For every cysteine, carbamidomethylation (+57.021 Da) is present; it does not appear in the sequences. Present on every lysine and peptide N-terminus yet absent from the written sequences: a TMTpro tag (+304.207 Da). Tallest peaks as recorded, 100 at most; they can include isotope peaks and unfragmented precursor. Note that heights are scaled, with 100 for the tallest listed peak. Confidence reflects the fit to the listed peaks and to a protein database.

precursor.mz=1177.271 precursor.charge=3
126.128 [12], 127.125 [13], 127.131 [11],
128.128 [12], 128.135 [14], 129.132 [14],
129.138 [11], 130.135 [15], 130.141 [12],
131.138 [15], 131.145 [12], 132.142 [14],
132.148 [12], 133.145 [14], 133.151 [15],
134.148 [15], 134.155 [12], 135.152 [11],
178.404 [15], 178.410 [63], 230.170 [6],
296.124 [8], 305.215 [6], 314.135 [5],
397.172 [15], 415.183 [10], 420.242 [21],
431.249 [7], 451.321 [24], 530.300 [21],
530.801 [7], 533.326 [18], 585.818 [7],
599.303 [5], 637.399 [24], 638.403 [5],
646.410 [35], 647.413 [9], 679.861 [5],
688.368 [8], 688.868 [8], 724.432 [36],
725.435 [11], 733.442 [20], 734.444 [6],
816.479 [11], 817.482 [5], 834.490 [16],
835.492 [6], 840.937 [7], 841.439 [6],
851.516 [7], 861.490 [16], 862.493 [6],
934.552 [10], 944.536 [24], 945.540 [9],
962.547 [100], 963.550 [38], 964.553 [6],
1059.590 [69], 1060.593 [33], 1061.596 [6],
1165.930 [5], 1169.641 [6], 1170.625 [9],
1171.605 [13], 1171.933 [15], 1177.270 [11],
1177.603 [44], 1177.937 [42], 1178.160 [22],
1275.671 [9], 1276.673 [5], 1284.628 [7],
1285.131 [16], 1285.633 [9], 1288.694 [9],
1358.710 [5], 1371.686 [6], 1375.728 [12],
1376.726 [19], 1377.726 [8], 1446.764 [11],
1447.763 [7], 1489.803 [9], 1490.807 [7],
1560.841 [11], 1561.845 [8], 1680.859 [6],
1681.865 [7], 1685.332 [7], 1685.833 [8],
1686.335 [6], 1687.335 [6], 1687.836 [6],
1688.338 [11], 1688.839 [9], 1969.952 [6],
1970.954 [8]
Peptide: DLLSTQPSETLASSDSFASTQPTHSWK
ID confidence: high, 99%
Modifications: only the fixed ones
Share of listed intensity explained: 86%
Backbone bonds with an ion: 20 of 26
Neutral mass: 3528.791 Da
Marked peaks: 126.128 (reporter), 127.125 (reporter), 127.131 (reporter), 128.128 (reporter), 128.135 (reporter), 129.132 (reporter), 129.138 (reporter), 130.135 (reporter), 130.141 (reporter), 131.138 (reporter), 131.145 (reporter), 132.142 (reporter), 132.148 (reporter), 133.145 (reporter), 133.151 (reporter), 134.148 (reporter), 134.155 (reporter), 135.152 (reporter), 296.124 (int(PSE-18)), 305.215 (intact tag), 314.135 (int(PSE)), 415.183 (int(PSET)), 420.242 (b1), 431.249 (y4^2), 451.321 (y1), 530.300 (y6^2), 530.801 (y6^2 isotope), 533.326 (b2), 585.818 (y7-17^2), 599.303 (int(PSETLA)), 637.399 (y2), 638.403 (y2 isotope), 646.410 (b3), 647.413 (b3 isotope), 679.861 (y9-17^2), 688.368 (y9^2), 688.868 (y9^2 isotope), 724.432 (y3), 725.435 (y3 isotope), 733.442 (b4), 734.444 (b4 isotope), 816.479 (b5-18), 817.482 (b5-18 isotope), 834.490 (b5), 835.492 (b5 isotope), 840.937 (y12^2), 841.439 (y12^2 isotope), 861.490 (y4), 862.493 (y4 isotope), 934.552 (a6), 944.536 (b6-18), 945.540 (b6-18 isotope), 962.547 (b6), 963.550 (b6 isotope), 964.553 (b6 2nd isotope), 1059.590 (b7), 1060.593 (b7 isotope), 1061.596 (b7 2nd isotope), 1169.641 (y7-18), 1170.625 (y7-17), 1171.605 (precursor-17^3), 1171.933 (precursor-17^3 isotope), 1177.270 (precursor^3), 1177.603 (precursor^3 isotope), 1177.937 (precursor^3 2nd isotope), 1275.671 (b9), 1276.673 (b9 isotope), 1284.628 (y21^2), 1285.131 (y21^2 isotope), 1285.633 (y21^2 2nd isotope), 1288.694 (y8), 1358.710 (b10-18), 1375.728 (y9), 1376.726 (b10), 1377.726 (b10 isotope), 1446.764 (y10), 1447.763 (y10 isotope), 1489.803 (b11), 1490.807 (b11 isotope), 1560.841 (b12), 1561.845 (b12 isotope), 1680.859 (y12), 1681.865 (y12 isotope), 1969.952 (y15), 1970.954 (y15 isotope)

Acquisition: Species: Homo sapiens. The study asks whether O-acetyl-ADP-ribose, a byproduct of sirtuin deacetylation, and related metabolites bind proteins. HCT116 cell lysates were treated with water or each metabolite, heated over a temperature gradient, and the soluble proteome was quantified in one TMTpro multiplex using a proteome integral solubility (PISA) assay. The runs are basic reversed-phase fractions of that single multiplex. Conditions of this sample: strain: HCT116; material: cell lysate; extract: soluble fraction after 48-58 °C heat gradient; multiplexed treatments: water control, O-acetyl-ADP-ribose, ADP-ribose, nicotinamide, NAD, AMP (1 mM each). Digestion protease: trypsin. Data were collected with HCD fragmentation on Orbitrap Fusion Lumos.